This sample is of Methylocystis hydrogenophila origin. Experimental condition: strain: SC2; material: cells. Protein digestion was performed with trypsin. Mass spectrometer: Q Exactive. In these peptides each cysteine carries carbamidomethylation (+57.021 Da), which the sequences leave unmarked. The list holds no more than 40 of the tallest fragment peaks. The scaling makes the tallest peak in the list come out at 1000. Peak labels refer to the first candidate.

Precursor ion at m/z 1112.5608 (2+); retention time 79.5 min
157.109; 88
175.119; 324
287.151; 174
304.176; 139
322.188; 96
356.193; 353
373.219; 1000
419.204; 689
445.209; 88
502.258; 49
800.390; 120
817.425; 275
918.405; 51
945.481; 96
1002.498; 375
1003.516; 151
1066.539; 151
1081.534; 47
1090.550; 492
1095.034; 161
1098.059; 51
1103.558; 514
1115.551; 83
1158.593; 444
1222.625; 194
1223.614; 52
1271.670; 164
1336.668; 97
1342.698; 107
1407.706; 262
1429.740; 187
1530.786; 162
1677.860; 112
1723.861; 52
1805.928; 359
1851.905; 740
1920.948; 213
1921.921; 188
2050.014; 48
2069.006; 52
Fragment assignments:
157.11 y1-18
175.12 y1
287.15 b2-17
304.18 b2
356.19 y3-17
373.22 y3
419.20 b3
445.21 PFAE internal
502.26 y4
800.39 y7-17
817.43 y7
945.48 y9
1002.50 y10
1066.54 b9
1103.56 precursor-18^2
1158.59 y12
1222.63 b11
1271.67 y13
1336.67 b13
1342.70 y14
1407.71 b14
1429.74 y15
1530.79 y16
1677.86 y17
1805.93 y18
1851.91 b18
1920.95 y19
2050.01 b20
Best match: FRDQFTSALGVGGAPFAEPTR, probability 99%
PTMs: none
Monoisotopic mass: 2223.1073 Da
Mass error: -0.1 ppm
Share of listed intensity explained: 84%
Backbone bonds with an ion: 15 of 20
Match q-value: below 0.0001
Source protein: Polyhydroxyalkanoate synthesis repressor PhaR (phaR, A0ABX6EFH4)
Protein positions: 112-132
Order taken from the database: F1-R2, G10-V11, P15-A17, P19-T20